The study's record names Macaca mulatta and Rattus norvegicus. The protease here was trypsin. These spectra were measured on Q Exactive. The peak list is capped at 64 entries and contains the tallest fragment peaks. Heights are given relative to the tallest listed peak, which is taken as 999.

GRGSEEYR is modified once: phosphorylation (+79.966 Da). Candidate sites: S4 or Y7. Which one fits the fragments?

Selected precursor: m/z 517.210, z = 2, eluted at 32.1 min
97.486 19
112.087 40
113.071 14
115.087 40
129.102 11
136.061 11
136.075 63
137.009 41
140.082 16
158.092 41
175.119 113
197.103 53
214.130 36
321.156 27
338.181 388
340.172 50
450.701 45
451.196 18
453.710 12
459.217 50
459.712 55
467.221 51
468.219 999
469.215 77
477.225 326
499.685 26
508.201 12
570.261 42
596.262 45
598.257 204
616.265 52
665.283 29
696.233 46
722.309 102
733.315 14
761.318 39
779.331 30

The modification lies on S4, hence GRGS[+79.9663]EEYR. A modification at S4 accounts for y2 at 338.181, y3 at 467.221 and b6 at 696.233, whereas one at Y7 does not.

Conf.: confident
Fragment ions:
112.087,immonium R-17
136.075,immonium Y
158.092,y1-17
175.119,y1
197.103,b2-17
214.130,b2
321.156,y2-17
338.181,y2
340.172,b4-98
467.221,y3
468.219,p-98^2+
469.215,b5-98
508.201,p-18^2+
596.262,y4
598.257,b6-98
665.283,y5-98
696.233,b6
722.309,y6-98
761.318,b7-98